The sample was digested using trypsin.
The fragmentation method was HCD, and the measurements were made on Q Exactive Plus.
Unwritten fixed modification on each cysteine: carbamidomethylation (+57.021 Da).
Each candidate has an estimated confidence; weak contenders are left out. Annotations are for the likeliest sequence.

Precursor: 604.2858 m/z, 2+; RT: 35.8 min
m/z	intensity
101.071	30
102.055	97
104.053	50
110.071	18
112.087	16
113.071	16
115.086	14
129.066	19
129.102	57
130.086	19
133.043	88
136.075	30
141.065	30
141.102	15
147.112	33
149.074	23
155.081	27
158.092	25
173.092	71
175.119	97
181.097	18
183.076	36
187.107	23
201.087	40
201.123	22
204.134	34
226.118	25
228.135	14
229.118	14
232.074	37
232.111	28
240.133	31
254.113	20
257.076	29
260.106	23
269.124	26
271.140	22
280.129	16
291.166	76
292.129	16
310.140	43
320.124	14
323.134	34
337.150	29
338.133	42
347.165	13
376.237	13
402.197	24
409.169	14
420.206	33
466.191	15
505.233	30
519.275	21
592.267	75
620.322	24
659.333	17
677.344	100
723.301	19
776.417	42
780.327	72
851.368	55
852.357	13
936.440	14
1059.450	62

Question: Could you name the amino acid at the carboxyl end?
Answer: K (lysine).

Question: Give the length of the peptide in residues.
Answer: 12 residues long.

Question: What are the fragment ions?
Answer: 147.112 = y1+; 204.134 = y2+; 291.166 = y3+; 420.206 = y4+; 519.275 = y5+; 620.322 = y6+; 677.344 = y7+; 776.417 = y8+; 936.440 = y9+; 201.087 = b2+; 129.102 = y1-H2O+; 130.086 = y1-NH3+; 187.107 = y2-NH3+; 402.197 = y4-H2O+; 659.333 = y7-H2O+; 183.076 = b2-H2O+; 254.113 = b3-H2O+; 102.055 = a1+; 173.092 = a2+; 133.043 = imm. C(cam)

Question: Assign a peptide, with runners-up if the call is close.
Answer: {"EAACVGTVESGK": "99%"}